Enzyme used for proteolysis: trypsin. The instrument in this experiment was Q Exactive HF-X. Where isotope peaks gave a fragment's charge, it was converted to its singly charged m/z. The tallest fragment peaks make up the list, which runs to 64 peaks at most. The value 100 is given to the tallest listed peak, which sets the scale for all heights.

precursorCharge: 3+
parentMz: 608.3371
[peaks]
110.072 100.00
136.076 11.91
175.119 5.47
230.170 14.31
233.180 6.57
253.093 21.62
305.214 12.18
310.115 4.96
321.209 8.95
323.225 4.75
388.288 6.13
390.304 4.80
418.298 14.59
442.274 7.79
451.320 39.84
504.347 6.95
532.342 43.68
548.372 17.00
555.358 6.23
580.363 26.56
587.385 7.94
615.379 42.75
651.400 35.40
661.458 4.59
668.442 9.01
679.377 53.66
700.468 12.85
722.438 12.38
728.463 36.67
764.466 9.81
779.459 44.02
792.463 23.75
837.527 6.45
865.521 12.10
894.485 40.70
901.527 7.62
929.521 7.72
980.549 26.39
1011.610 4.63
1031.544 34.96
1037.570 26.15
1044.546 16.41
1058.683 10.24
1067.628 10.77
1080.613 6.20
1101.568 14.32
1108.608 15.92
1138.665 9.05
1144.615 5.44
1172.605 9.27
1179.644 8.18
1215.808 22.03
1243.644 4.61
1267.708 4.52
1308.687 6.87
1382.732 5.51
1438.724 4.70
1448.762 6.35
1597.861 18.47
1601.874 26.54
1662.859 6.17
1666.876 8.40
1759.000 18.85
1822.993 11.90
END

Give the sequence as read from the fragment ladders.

The precursor, m/z 608.3371 with charge state 3+, has neutral mass 1821.989 Da.

y ions read from the C-terminal end; the starting point is water plus a proton (19.018):
y1 451.320: +432.302 = K(+304.21)
y2 580.363: +129.043 = E
y3 651.400: +71.037 = A
y4 722.438: +71.038 = A
y5 779.459: +57.021 = G
y6 894.485: +115.026 = D
y7 1031.544: +137.059 = H
From the end of the y ladder to the whole peptide (MH+): 791.45 = a gap (residues unknown)

Series: b; read from: N-terminus; start: a proton (1.007):
b1 418.298: +417.291 = L/I with the terminal +304.21
b2 532.342: +114.044 = N
b3 679.377: +147.035 = M(+15.99)
b4 792.463: +113.086 = L/I
b5 929.521: +137.058 = H
b6 1044.546: +115.025 = D
b7 1101.568: +57.022 = G
b8 1172.605: +71.037 = A
b9 1243.644: +71.039 = A
Final b -> MH+ less water: 561.34 = a mass that would fit E + K(+304.21)

Assigned peptide (tmtpro)-LNM(ox)IHDGAAEK(tmtpro), theoretical mass 1821.990 Da. Caveat: nothing in these steps tells L from I.

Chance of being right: 0.99
Matched peaks: immonium H at 110.072; internal HD at 253.093; intact tag at 305.214; internal HDG at 310.115; a1 at 390.304; b1 at 418.298; y1 at 451.320; a2 at 504.347; b2 at 532.342; y2 at 580.363; b3-CH4SO at 615.379; y3 at 651.400; b3 at 679.377; y4 at 722.438; b4-CH4SO at 728.463; a4 at 764.466; y5 at 779.459; b4 at 792.463; b5-CH4SO at 865.521; y6 at 894.485; a5 at 901.527; b5 at 929.521; b6-CH4SO at 980.549; y7 at 1031.544; b7-CH4SO at 1037.570; b6 at 1044.546; b7 at 1101.568; b8-CH4SO at 1108.608; a8 at 1144.615; b8 at 1172.605; b9-CH4SO at 1179.644; b9 at 1243.644; b10-CH4SO at 1308.687; precursor at 1822.993